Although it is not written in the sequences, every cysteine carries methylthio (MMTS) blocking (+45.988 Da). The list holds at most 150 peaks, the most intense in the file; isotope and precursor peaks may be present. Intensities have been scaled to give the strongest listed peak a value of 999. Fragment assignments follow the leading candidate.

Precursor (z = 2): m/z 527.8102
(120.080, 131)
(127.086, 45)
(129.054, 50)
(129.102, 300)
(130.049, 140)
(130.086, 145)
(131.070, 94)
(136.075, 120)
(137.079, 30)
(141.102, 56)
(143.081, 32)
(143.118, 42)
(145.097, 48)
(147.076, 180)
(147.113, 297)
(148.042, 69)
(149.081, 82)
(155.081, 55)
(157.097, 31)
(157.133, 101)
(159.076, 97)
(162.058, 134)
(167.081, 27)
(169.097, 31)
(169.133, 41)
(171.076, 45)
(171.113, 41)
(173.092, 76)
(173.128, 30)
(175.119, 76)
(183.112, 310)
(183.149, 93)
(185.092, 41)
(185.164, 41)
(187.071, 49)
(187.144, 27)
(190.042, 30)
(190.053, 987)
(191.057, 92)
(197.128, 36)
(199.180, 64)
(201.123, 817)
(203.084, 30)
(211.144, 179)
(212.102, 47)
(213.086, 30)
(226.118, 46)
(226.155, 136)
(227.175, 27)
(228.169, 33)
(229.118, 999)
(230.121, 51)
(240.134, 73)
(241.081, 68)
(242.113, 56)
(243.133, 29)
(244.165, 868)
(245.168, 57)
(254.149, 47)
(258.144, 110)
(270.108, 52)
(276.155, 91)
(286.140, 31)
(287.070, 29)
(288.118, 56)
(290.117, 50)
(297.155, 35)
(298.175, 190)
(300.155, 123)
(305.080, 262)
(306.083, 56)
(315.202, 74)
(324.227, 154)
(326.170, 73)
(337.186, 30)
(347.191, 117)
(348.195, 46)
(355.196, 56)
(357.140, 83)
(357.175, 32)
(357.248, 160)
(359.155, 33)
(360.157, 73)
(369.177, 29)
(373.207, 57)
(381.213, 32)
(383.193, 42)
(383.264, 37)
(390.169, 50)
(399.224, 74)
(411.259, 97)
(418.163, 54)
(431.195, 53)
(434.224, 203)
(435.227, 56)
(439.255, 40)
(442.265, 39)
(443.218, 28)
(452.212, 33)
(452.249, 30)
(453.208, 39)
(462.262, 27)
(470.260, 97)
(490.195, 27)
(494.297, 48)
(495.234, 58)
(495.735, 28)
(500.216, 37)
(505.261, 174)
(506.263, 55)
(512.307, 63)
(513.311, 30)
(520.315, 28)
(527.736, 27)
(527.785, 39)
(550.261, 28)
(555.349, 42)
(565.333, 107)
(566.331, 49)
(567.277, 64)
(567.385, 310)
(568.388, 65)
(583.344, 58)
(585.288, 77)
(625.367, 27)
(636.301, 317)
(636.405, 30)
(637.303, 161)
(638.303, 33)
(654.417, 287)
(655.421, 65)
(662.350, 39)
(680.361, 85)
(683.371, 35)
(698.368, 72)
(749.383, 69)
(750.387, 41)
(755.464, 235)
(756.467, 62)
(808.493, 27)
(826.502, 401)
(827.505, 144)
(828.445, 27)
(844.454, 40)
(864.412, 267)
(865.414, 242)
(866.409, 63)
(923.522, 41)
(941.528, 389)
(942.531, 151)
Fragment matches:
129.10: y(1)-H2O
130.09: y(1)-NH3
145.10: internal AT-CO
147.11: y(1)
155.08: internal AT-H2O
157.10: internal SP-CO
159.08: internal DA-CO
167.08: internal SP-H2O
173.09: internal AT
183.15: internal PL-CO
185.09: internal SP
187.07: internal DA
199.18: internal LL-CO
201.12: a(2)
211.14: internal PL
226.16: y(2)-H2O
227.18: internal LL
229.12: b(2)
230.12: b(2) iso1
244.17: y(2)
245.17: y(2) iso1
270.11: internal DAT-H2O
286.14: internal TSP
288.12: internal DAT
298.18: internal SPL
300.16: b(3)
324.23: internal PLL
357.18: internal ATSP
357.25: y(3)
383.19: b(4)-H2O
399.22: internal TSPL
411.26: internal SPLL
462.26: y(9)-H2O++
567.28: b(6)-H2O
567.39: y(5)
568.39: y(5) iso1
585.29: b(6)
636.41: y(6)-H2O
654.42: y(6)
655.42: y(6) iso1
680.36: b(7)-H2O
698.37: b(7)
755.46: y(7)
756.47: y(7) iso1
808.49: y(8)-H2O
826.50: y(8)
827.51: y(8) iso1
923.52: y(9)-H2O
941.53: y(9)
942.53: y(9) iso1
Possible peptides:
1. LDATSPLLPK	very high, 99%
Chemical formula: C48H83N11O15
Calculated mass: 1053.6070 Da
Bond coverage: 9 of 9
Observed mass: 1053.606 Da

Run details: The sample analysed here came from Marchantia polymorpha. The sample was digested using trypsin. How were the spectra acquired? On Orbitrap Exploris 480, using HCD.